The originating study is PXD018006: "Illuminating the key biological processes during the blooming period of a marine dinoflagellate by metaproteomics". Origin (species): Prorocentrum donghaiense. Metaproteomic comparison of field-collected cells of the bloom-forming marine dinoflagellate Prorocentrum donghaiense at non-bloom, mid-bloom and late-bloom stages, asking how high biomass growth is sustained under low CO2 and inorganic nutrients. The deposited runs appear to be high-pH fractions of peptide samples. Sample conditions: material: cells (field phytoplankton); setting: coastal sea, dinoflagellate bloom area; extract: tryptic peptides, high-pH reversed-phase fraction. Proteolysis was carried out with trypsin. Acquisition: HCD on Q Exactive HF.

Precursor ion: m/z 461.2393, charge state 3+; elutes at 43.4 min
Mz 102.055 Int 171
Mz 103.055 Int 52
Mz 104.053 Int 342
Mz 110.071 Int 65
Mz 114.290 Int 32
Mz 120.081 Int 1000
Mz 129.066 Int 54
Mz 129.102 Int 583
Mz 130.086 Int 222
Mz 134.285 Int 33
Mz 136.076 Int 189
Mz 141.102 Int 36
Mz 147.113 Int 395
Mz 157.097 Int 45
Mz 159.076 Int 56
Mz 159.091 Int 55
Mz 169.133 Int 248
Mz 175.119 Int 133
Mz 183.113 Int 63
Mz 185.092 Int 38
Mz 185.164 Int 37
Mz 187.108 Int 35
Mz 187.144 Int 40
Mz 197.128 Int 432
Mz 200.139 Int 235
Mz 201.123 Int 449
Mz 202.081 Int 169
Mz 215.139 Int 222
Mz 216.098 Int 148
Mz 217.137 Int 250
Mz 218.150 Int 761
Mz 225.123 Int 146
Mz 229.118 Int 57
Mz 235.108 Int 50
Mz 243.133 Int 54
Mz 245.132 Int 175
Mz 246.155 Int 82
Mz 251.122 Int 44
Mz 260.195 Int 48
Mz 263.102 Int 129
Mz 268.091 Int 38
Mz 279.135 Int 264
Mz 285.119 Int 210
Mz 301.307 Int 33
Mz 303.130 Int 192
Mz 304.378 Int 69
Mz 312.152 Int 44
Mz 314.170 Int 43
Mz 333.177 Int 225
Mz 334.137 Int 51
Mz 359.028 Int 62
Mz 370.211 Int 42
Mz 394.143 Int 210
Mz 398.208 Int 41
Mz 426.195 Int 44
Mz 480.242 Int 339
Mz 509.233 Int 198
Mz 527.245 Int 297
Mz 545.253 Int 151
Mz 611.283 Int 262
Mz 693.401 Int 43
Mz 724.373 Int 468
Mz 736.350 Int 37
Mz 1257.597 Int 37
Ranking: {"ELSNTILMFDAK": "very high"}
Chemical formula: C61H100N14O20S
Calculated mass: 1380.6959 Da
Precursor error: +0.1 ppm
Explained intensity: 74%
Cleavages seen: 8 of 11
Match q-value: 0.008
From protein: Aconitase B HEAT-like domain-containing protein (PCOR1329_LOCUS4829, A0ABN9PTS4)
Protein positions: 77-88
Residues the ladder does not order: E1-L2, S3-T5
Marked peaks:
mz,ion
102.055,a(1)
104.053,imm. M
120.081,imm. F
129.102,y(1)-18
130.086,y(1)-17
147.113,y(1)
200.139,y(2)-18
201.123,y(2)-17
202.081,internal SN
215.139,a(2)
216.098,internal NT
217.137,internal LM-28
218.150,y(2)
225.123,b(2)-18
235.108,internal FD-28
243.133,b(2)
245.132,internal LM
263.102,internal FD
285.119,internal SNT-18
303.130,internal SNT
312.152,b(3)-18
333.177,y(3)
334.137,internal FDA
394.143,internal MFD
426.195,b(4)-18
480.242,y(4)
527.245,b(5)-18
545.253,b(5)
611.283,y(5)
724.373,y(6)